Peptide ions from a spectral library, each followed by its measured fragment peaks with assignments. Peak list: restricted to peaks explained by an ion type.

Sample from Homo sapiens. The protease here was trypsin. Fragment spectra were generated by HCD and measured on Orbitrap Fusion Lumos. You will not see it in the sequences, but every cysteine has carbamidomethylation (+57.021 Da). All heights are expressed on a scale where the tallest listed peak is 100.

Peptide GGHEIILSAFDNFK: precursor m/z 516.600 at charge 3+
130.0855	6	y1-NH3+
131.0808	13	int. SA-CO
147.1120	13	y1+
159.0758	9	int. SA
201.1223	9	int. LS
294.1788	7	y2+
304.1627	8	b6++
371.1780	5	y6++
381.1502	20	b4+
408.2216	18	y3+
430.7330	6	b9-H2O++
466.2389	10	a5+
494.2335	61	b5+
523.2493	27	y4+
579.3229	12	a6+
589.3102	5	b6-H2O+
607.3168	89	b6+
670.3164	78	y5+
720.4003	22	b7+
741.3527	47	y6+
807.4309	8	b8+
810.3723	8	y7-H2O+
828.3846	100	y7+
860.4590	5	b9-H2O+
941.4711	18	y8+
Posterior probability: 99%

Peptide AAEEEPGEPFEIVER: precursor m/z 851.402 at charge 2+
143.0806	5	b2+
175.1175	5	y1+
201.0856	4	int. AE
241.0806	5	int. EE-H2O
259.0905	9	int. EE
272.1216	6	b3+
284.1225	7	int. EPG
312.1175	3	int. AEE-H2O
330.1276	5	int. AEE
370.1221	5	int. EEE-H2O
373.1684	3	a4+
383.1535	3	b4-H2O+
388.1323	8	int. EEE
401.1642	12	b4+
403.2260	5	y3+
459.1693	4	int. AEEE
485.1848	3	int. EEEP
502.2105	3	a5+
516.3116	3	y4+
530.2061	8	b5+
586.7974	17	y10++
645.3496	3	y5+
813.3180	6	b8+
889.4719	36	y7+
1018.5135	3	y8+
1075.5359	6	y9+
1172.5859	100	y10+
1301.6274	9	y11+
1430.6758	3	y12+
Posterior probability: 99%

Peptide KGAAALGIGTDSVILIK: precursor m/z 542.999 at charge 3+
141.0648	3	int. GT-H2O
143.1167	9	int. LG-CO
147.1115	15	y1+
159.0751	7	int. GT
171.1116	3	int. LG
185.1633	5	int. VI-CO
186.1224	3	b2+
213.1583	3	int. VI
217.0799	2	int. TD
228.1325	5	int. GIG
242.1481	3	int. ALG
260.1952	10	y2+
271.1380	2	int. GAAA
284.1953	4	int. LGI
285.1717	5	b7++
370.2242	3	b9++
373.2788	9	y3+
399.2326	16	b5+
420.7455	2	b10++
444.7717	2	y8++
464.2764	25	y9-H2O++
486.3627	12	y4+
512.3165	13	b6+
512.7734	4	b12-H2O++
520.8187	5	y10-H2O++
536.9915	17	prec-H2O+++
541.3420	4	a7+
551.3268	5	b7-H2O+
562.3059	2	b13-H2O++
569.3373	100	b7+
585.4299	7	y5+
654.4285	4	a8+
672.4614	23	y6+
682.4212	35	b8+
739.4423	12	b9+
787.4807	36	y7+
840.4902	3	b10+
888.5340	11	y8+
927.5457	33	y9-H2O+
945.5558	47	y9+
1058.6475	2	y10+
1097.6478	4	y11-H2O+
1123.6056	3	b13-H2O+
1124.6077	3	b13-H2O+ M+1
1141.6151	5	b13+
Posterior probability: 99%

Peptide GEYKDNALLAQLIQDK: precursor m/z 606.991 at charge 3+
147.1118	14	y1+
187.0701	8	b2+
262.1381	17	y2+
313.1851	12	int. LAQ
355.2317	7	int. QLI
357.1760	7	int. IQD
363.7090	11	y6-H2O++
373.1704	10	y3-NH3+
390.1979	32	y3+
408.2312	10	y7++
446.2109	14	b8++
502.7505	14	b9++
503.2793	52	y4+
602.2940	11	b11++
616.3626	41	y5+
650.3249	36	b12-NH3++
744.4189	51	y6+
778.3309	100	b7+
815.4561	85	y7+
874.3928	17	b8-NH3+
891.4140	73	b8+
928.5392	61	y8+
1004.4962	27	b9+
1075.5347	13	b10+
Posterior probability: 99%